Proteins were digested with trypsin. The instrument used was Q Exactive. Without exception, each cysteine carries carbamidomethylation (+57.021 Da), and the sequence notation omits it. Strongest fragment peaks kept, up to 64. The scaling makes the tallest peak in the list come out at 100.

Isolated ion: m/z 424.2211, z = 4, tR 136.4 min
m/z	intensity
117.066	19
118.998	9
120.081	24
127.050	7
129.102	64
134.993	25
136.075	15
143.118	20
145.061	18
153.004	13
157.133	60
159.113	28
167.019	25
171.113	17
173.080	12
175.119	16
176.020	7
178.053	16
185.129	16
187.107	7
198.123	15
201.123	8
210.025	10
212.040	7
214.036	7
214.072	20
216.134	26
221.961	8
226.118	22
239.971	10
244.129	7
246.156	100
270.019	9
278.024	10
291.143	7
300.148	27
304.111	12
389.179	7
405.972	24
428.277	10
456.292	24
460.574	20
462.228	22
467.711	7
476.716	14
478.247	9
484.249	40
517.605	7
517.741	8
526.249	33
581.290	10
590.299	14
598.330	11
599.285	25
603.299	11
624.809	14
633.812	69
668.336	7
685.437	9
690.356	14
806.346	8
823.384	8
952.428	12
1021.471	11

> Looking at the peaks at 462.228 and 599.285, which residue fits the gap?
The residue matching the gap of 137.057 is histidine (H), residue mass 137.059.

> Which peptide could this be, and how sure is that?
#1 GSVAISKVESHHTDAR | 0.99

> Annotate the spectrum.
117.066 (a2+), 127.050 (b2-H2O+), 143.118 (internal VA-CO), 145.061 (b2+), 157.133 (internal AI-CO), 159.113 (internal SV-CO), 171.113 (internal VA), 175.119 (y1+), 185.129 (internal AI), 187.107 (internal SV), 201.123 (internal IS), 216.134 (a3+), 226.118 (b3-H2O+), 244.129 (b3+), 246.156 (y2+), 291.143 (y5-H2O++), 300.148 (y5++), 460.574 (y12+++), 462.228 (y4+), 467.711 (y8-H2O++), 476.716 (y8++), 484.249 (y13+++), 517.741 (y9-NH3++), 526.249 (y9++), 590.299 (y10++), 599.285 (y5+), 624.809 (y11-H2O++), 633.812 (y11++), 690.356 (y12++), 806.346 (y7-NH3+), 823.384 (y7+), 952.428 (y8+)

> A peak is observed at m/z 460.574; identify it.
What appears at m/z 460.574 is y12+++, namely the last 12 residues (ISKVESHHTDAR), charge 3+.